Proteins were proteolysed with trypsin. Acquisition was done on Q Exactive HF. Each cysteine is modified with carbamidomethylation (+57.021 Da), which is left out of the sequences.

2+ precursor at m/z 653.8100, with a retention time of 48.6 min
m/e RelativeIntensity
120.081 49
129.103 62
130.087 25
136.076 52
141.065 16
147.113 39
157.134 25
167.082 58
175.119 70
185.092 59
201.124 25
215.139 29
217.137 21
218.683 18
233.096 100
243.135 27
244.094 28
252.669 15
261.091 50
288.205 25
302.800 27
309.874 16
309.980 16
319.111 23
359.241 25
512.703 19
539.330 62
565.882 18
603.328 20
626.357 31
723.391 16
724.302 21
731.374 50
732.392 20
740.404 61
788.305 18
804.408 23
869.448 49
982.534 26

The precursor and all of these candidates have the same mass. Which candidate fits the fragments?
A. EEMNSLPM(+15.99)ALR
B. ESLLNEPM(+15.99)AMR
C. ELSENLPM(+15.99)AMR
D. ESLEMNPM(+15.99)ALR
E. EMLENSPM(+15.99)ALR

Answer: E, EMLENSPM(+15.99)ALR. b and y ions matched in the spectrum: 4 for A, 1 for B, 2 for C, 4 for D and 6 for E.

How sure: 99%
Assignments: 175.119 y1, 233.096 a2, 261.091 b2, 288.205 y2, 359.241 y3, 539.330 y5-CH4SO, 603.328 y5, 740.404 y7-CH4SO, 804.408 y7, 869.448 y8-CH4SO, 982.534 y9-CH4SO